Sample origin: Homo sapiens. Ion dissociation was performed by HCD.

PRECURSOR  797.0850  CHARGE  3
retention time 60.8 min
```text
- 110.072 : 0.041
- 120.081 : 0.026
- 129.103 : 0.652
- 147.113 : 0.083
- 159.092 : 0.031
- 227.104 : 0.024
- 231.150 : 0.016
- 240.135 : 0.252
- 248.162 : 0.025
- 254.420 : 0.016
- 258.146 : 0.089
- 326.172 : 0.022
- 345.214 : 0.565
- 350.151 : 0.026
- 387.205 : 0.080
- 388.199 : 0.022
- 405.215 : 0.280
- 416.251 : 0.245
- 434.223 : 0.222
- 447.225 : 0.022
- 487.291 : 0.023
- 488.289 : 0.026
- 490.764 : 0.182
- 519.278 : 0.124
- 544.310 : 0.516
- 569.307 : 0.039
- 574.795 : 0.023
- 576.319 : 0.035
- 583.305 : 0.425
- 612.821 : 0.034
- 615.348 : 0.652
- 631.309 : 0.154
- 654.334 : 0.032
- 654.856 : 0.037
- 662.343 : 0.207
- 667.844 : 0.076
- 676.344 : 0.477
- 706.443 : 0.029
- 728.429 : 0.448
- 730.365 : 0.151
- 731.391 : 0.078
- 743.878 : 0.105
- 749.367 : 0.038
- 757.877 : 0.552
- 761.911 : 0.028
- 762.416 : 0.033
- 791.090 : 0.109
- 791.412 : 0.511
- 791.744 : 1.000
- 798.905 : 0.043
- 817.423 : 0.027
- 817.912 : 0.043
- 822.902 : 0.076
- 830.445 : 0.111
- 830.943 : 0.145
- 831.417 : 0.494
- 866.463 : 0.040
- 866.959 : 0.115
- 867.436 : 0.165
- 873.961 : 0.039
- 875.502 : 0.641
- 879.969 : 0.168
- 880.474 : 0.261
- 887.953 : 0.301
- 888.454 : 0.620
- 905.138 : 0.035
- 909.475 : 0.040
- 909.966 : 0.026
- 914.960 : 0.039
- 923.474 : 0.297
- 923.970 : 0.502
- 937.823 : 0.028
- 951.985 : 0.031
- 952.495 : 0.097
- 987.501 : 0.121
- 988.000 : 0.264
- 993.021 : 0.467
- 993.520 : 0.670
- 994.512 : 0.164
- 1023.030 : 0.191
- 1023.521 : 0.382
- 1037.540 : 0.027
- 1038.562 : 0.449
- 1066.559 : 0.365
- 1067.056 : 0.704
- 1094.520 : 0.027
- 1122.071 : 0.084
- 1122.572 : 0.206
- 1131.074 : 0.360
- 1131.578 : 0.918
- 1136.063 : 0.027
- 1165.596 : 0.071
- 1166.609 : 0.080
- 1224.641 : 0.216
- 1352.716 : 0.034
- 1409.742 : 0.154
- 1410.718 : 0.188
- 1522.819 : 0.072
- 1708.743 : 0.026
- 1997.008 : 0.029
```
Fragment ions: {"147.11": "y1", "248.16": "y2", "345.21": "y3", "416.25": "y4", "487.29": "y5", "544.31": "y6", "615.35": "y7", "728.43": "y8", "875.50": "y9", "1038.56": "y10", "1224.64": "y11", "612.82": "y11²⁺", "1352.72": "y12", "1409.74": "y13", "1522.82": "y14", "761.91": "y14²⁺", "830.45": "y15²⁺", "879.97": "y16²⁺", "993.02": "y18²⁺", "1066.56": "y19²⁺", "1131.07": "y20²⁺", "258.15": "b2", "405.22": "b3", "631.31": "b5", "867.44": "b7", "434.22": "b7²⁺", "490.76": "b8²⁺", "1037.54": "b9", "519.28": "b9²⁺", "1165.60": "b10", "583.31": "b10²⁺", "676.34": "b11²⁺", "757.88": "b12²⁺", "831.42": "b13²⁺", "887.95": "b14²⁺", "923.47": "b15²⁺", "951.99": "b16²⁺", "987.50": "b17²⁺", "1023.03": "b18²⁺", "1122.07": "b20²⁺", "129.10": "y1-H2O", "667.84": "y12-H2O²⁺", "1122.57": "y20-NH3²⁺", "240.14": "b2-H2O", "387.21": "b3-H2O", "574.80": "b10-NH3²⁺", "749.37": "b12-NH3²⁺", "822.90": "b13-NH3²⁺", "914.96": "b15-NH3²⁺", "791.09": "p-H2O³⁺", "791.41": "p-NH3³⁺", "227.10": "int PE", "326.17": "int PEV", "350.15": "int WY", "576.32": "int PEVHL", "110.07": "imm(H)", "120.08": "imm(F)", "159.09": "imm(W)", "762.42": "y14²⁺ M+1", "791.74": "p-NH3³⁺ M+1", "830.94": "y15²⁺ M+1", "880.47": "y16²⁺ M+1", "888.45": "b14²⁺ M+1", "923.97": "b15²⁺ M+1", "988.00": "b17²⁺ M+1", "993.52": "y18²⁺ M+1", "1067.06": "y19²⁺ M+1", "1131.58": "y20²⁺ M+1", "1166.61": "b10 M+1"}
Hits:
#1 KEFPEVHLGQWYFIAGAAPTK, probability 0.99
Modifications: none | Elemental formula: C115H165N27O29 | Mass error: +2.7 ppm | Matched intensity: 89% | Cleavages seen: 19 of 20 | From protein: Apolipoprotein M (APOM, O95445) | Location: 37-57 | Observed mass: 2388.233 Da | Stretches of unproven order: P4-E5